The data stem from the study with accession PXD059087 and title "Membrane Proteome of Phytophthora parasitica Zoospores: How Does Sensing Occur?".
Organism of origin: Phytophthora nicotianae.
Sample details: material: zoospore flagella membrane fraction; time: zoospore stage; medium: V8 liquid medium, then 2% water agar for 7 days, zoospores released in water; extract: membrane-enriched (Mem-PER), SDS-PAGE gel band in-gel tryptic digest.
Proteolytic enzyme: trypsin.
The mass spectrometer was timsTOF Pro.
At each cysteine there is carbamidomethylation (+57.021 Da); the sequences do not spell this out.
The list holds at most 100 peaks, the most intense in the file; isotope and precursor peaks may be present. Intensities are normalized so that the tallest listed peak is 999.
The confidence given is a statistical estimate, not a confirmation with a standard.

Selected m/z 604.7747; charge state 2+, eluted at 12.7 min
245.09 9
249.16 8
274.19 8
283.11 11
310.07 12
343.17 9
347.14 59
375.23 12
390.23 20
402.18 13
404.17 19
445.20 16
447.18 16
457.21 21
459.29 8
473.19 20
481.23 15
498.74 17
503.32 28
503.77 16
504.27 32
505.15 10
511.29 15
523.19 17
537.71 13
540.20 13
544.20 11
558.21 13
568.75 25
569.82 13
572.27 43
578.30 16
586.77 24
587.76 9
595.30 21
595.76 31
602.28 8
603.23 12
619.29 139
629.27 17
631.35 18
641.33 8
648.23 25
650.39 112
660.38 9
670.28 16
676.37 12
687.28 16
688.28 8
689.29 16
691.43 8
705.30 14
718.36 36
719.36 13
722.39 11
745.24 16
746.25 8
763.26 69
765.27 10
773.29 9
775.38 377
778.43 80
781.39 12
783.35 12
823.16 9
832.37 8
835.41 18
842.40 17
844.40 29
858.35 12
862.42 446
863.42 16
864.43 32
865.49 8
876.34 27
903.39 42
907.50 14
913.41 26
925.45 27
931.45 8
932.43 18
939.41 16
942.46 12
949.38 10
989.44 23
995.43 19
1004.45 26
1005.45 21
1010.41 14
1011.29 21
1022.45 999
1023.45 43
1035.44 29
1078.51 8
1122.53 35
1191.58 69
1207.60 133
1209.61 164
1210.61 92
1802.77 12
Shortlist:
1. SVCSGVDEDIK	99%
Chemical formula: C48H81N13O21S | Theoretical neutral mass: 1207.5391 Da | Error: -3.5 ppm | Explained intensity: 54% | Backbone bonds with an ion: 7 of 10 | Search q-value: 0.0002 | Peptide ends: one end was not made by the enzyme | Order not fixed by the main ion series: S1-V2, D9-K11
Explained peaks: 1022.45 y9, 862.42 y8, 775.38 y7, 619.29 y5, 347.14 b3, 1023.45 y9 M+1, 718.36 y6, 504.27 y4, 844.40 y8-18, 1004.45 y9-18, 1005.45 y9-18 M+1, 473.19 int. DEDI, 863.42 y8 M+1, 687.28 b7-18, 705.30 b7, 719.36 y6 M+1, 375.23 y3, 688.28 b7-18 M+1